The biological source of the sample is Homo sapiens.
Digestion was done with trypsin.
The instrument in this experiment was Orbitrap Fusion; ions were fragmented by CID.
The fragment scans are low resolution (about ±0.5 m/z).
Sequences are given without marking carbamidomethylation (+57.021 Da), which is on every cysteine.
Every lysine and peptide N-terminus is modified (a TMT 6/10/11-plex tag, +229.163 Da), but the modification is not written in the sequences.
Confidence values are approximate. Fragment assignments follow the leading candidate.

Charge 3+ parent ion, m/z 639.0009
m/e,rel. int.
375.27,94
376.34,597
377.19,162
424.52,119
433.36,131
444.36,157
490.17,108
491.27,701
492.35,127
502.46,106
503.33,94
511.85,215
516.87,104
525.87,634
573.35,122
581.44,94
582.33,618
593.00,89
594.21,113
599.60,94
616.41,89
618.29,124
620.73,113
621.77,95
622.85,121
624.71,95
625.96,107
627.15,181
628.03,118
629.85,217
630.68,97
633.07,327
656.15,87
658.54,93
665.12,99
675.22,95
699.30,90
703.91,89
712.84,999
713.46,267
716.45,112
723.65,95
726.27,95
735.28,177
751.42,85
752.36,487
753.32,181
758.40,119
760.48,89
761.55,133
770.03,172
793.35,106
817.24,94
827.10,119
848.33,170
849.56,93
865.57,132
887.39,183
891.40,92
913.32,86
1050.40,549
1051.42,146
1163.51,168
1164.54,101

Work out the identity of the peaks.
y1 = 376.34; y1 13C = 377.19; y5^2+ = 433.36; b6^2+ = 444.36; y2 = 491.27; y2 13C = 492.35; b7-18^2+ = 516.87; b7^2+ = 525.87; b8-18^2+ = 573.35; b8^2+ = 582.33; parent-18^3+ = 633.07; b10-18^2+ = 703.91; b10^2+ = 712.84; y4 = 752.36; y4 13C = 753.32; y5 = 865.57; b6 = 887.39; b7 = 1050.40; b7 13C = 1051.42; b8 = 1163.51; b8 13C = 1164.54

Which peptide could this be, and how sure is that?
DELENGYINFDK (99%)